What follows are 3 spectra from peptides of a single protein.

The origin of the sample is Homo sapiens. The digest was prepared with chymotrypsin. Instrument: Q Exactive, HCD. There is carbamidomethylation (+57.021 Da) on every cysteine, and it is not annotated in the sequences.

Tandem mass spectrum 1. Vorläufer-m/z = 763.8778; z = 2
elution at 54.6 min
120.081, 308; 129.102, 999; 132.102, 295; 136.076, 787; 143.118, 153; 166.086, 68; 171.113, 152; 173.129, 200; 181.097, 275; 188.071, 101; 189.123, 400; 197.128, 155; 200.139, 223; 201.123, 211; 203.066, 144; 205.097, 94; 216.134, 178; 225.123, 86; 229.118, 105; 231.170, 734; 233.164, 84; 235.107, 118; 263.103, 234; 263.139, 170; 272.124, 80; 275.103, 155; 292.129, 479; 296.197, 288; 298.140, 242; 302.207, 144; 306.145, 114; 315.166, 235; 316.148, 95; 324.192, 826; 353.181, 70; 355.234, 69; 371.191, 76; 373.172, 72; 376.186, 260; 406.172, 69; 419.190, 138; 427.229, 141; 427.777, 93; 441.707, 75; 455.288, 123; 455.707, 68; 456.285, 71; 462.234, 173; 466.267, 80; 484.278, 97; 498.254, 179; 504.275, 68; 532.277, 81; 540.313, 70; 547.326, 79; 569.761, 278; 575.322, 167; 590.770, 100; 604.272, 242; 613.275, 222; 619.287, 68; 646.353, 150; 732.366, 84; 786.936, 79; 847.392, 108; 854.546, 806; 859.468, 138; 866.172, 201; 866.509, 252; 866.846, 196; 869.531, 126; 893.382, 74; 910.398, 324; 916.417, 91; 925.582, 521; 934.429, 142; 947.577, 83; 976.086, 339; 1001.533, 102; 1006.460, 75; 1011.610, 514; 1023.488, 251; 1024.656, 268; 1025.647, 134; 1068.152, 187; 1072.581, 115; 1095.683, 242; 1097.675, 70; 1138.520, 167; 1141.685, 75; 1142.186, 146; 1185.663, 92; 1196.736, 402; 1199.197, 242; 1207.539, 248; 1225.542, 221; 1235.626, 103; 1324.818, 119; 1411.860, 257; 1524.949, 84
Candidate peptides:
- YQNNKDFIDSLGL (confidence 0.99)
Annotation: Imm-F at 120.081; y1 at 132.102; Imm-Y at 136.076; y2-18 at 171.113; y2 at 189.123; b2-17 at 275.103; b2 at 292.129; int(IDS-18) at 298.140; y3 at 302.207; int(IDS) at 316.148; int(DSLG) at 373.172; int(DFI) at 376.186; b3 at 406.172; b7^2 at 455.707; b9^2 at 569.761; b10-18^2 at 604.272; b10^2 at 613.275; b7-17 at 893.382; b7 at 910.398; b8-17 at 1006.460; b8 at 1023.488; b9 at 1138.520; b10-18 at 1207.539; b10 at 1225.542; y11 at 1235.626

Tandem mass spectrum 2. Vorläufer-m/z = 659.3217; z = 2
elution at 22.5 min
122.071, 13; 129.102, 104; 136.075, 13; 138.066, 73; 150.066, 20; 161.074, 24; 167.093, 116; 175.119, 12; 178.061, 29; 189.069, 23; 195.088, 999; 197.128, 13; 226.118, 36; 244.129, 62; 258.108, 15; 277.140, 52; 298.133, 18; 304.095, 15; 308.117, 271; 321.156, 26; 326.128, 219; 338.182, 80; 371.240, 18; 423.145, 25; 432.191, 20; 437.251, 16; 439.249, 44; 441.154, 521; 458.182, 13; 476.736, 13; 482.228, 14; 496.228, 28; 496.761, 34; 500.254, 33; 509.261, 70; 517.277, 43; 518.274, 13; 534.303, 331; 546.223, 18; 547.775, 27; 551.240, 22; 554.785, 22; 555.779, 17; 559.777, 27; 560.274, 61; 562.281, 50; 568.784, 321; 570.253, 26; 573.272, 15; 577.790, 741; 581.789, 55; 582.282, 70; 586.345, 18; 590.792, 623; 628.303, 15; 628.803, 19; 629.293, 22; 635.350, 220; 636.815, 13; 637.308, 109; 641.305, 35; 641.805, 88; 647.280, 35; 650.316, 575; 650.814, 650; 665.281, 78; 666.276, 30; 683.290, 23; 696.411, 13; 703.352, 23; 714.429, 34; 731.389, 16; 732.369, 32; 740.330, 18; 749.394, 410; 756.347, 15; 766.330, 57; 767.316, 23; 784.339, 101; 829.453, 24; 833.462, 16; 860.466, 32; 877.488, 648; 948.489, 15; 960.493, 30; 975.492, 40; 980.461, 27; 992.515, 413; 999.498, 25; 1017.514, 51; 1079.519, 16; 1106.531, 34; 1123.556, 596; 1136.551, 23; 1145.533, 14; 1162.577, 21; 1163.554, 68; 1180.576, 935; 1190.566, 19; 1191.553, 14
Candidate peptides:
- HGMDKNTPVRY (confidence 0.99)
Annotation: Imm-Y at 136.075; int(GM-28) at 161.074; a2 at 167.093; int(GM) at 189.069; b2 at 195.088; int(PV) at 197.128; int(DK) at 244.129; a3 at 298.133; int(GMD) at 304.095; b3-18 at 308.117; y2-17 at 321.156; b3 at 326.128; y2 at 338.182; b4-18 at 423.145; b8-18^2 at 432.191; y3 at 437.251; y7^2 at 439.249; b4 at 441.154; y8^2 at 496.761; y4-17 at 517.277; y4 at 534.303; b5-18 at 551.240; b10-18^2 at 559.777; b10-17^2 at 560.274; y9^2 at 562.281; b10^2 at 568.784; y10-18^2 at 581.789; y10-17^2 at 582.282; y10^2 at 590.792; y5 at 635.350; prec-18^2 at 650.316; prec-17^2 at 650.814; b6-18 at 665.281; b6 at 683.290; y6-18 at 731.389; y6-17 at 732.369; y6 at 749.394; a7 at 756.347; b7-18 at 766.330; b7-17 at 767.316; b7 at 784.339; y7-17 at 860.466; y7 at 877.488; y8-17 at 975.492; b9 at 980.461; y8 at 992.515; y9-17 at 1106.531; y9 at 1123.556; y10-17 at 1163.554; y10 at 1180.576

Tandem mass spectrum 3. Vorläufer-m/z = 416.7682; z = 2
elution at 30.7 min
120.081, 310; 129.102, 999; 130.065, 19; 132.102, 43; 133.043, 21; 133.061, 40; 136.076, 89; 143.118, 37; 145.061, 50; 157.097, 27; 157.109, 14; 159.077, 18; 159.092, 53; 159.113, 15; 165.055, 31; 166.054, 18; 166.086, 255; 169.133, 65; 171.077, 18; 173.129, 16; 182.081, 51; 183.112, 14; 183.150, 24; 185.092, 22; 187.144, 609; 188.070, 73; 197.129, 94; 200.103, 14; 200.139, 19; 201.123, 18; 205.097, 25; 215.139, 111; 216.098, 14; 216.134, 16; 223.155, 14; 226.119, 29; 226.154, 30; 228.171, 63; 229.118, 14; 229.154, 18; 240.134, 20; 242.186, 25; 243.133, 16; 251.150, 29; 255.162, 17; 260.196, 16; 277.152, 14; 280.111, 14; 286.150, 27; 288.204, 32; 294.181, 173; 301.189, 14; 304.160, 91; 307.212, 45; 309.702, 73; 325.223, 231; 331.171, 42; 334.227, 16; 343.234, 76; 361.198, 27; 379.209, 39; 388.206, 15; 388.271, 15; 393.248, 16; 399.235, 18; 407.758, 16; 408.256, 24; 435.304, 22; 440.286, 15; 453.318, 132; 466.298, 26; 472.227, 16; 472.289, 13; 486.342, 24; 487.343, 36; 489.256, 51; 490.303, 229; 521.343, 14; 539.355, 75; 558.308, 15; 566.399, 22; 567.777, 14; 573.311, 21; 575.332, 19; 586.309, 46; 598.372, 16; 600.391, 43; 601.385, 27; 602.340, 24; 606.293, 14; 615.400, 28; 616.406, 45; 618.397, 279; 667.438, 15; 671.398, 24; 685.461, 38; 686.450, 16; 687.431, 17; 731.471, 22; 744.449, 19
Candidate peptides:
- TLKPVKF (confidence 0.99)
Annotation: Imm-F at 120.081; y1 at 166.086; a2 at 187.144; b2-18 at 197.129; b2 at 215.139; int(KP) at 226.154; int(VK) at 228.171; int(LK) at 242.186; y2-17 at 277.152; y2 at 294.181; y5-17^2 at 301.189; y5^2 at 309.702; b3-18 at 325.223; b6^2 at 334.227; b3 at 343.234; y3 at 393.248; prec-17^2 at 408.256; b4 at 440.286; int(KPVK) at 453.318; y4-18 at 472.289; y4 at 490.303; b5-18 at 521.343; b5 at 539.355; y5 at 618.397

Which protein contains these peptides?
Eukaryotic translation initiation factor 3 subunit M (EIF3M, Q7L2H7).

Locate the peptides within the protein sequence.
HGMDKNTPVRY (111-121), TLKPVKF (225-231), YQNNKDFIDSLGL (256-268).

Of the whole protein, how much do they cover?
31/374 residues (8%).